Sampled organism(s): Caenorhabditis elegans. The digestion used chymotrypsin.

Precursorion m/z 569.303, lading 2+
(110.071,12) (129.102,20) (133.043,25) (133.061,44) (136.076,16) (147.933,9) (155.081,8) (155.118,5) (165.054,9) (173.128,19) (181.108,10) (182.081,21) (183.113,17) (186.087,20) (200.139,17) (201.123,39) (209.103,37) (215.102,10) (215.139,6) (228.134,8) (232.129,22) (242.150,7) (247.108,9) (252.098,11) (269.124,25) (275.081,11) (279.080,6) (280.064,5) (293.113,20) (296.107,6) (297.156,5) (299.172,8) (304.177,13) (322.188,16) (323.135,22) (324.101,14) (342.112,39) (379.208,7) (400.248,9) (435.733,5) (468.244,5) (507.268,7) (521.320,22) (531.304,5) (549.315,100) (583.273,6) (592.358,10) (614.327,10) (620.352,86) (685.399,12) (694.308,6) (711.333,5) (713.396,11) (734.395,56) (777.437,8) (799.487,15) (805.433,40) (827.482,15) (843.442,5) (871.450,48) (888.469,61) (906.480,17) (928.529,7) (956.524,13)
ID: HAIGGLANATVN
How sure: almost certain, 99%
Intensity explained: 59%
Cleavages seen: 9 of 11
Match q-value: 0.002
From protein: 2-hydroxyacyl-CoA lyase (hacl-1, Q17474)
Protein positions: 148-159
Species: Caenorhabditis elegans
Measured neutral mass: 1136.591 Da
Peptide ends: one end was not made by the enzyme
Order not shown by the fragments: H1-A2, G5-L6
What each peak is: 133.061 y_1+, 232.129 y_2+, 209.103 b_2+, 322.188 b_3+, 379.208 b_4+, 549.315 b_6+, 620.352 b_7+, 734.395 b_8+, 805.433 b_9+, 906.480 b_10+, 215.102 y_2-NH3+, 304.177 b_3-H2O+, 531.304 b_6-H2O+, 888.469 b_10-H2O+, 181.108 a_2+, 521.320 a_6+, 592.358 a_7+, 777.437 a_9+, 173.128 internal TV-CO, 183.113 internal TV-H2O, 186.087 internal AN, 201.123 internal TV, 228.134 internal IGG, 242.150 internal AIG, 299.172 internal LAN, 110.071 H immonium